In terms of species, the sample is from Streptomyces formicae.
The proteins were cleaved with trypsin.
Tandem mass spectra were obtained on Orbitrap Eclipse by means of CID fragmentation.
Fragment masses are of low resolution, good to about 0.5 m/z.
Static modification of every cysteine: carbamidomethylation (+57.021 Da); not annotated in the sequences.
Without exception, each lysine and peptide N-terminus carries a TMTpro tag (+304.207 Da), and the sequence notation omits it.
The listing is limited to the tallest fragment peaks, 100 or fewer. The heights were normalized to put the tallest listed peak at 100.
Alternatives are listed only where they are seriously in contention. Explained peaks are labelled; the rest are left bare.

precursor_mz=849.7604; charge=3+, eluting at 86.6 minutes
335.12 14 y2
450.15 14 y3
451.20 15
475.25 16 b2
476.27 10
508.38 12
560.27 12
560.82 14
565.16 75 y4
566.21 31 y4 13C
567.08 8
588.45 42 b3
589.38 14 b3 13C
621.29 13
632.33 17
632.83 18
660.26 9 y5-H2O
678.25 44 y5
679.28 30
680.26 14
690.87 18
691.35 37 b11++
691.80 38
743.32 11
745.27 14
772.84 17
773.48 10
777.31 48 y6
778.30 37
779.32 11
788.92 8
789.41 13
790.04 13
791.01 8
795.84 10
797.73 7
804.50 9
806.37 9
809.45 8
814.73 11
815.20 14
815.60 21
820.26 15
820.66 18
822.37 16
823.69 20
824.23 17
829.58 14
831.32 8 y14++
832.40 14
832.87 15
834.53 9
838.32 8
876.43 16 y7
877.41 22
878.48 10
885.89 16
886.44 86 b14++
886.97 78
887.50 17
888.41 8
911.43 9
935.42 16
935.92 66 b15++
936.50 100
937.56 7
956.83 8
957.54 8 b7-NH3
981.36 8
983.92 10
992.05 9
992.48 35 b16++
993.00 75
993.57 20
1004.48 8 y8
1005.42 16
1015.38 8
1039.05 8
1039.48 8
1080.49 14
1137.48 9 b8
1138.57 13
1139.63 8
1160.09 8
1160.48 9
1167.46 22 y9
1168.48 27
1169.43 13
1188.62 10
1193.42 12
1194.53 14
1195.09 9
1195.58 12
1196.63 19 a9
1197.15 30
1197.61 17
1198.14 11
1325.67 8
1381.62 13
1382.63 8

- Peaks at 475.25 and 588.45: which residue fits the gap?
  With a residue mass of 113.08, leucine or isoleucine (L/I) matches the gap of 113.20.

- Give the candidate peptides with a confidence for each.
  AVLPDSSYSGVYQVVLDDCR (99%)

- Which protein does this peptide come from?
  Isocitrate dehydrogenase [NADP] (KY5_1371c, A0A291Q3V9), residues 373 to 392.

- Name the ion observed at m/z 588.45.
  m/z 588.45, ion b3, the first 3 residues (AVL), charge 1+.

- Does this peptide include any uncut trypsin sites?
  No missed cleavages.